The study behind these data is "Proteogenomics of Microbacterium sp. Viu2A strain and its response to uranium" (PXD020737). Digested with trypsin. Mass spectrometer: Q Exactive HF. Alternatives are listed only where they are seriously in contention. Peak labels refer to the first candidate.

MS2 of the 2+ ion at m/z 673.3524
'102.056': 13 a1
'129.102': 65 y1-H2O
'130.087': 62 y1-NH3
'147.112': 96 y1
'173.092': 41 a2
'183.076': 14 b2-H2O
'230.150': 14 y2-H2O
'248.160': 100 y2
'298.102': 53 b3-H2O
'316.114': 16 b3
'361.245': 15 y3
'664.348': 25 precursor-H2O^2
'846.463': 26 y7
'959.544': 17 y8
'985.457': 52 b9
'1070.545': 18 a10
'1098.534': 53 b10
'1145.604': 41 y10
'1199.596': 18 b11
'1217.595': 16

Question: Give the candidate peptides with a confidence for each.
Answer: EADAIAREELTK (high, 99%)

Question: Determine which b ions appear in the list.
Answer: b3, b9, b10 and b11.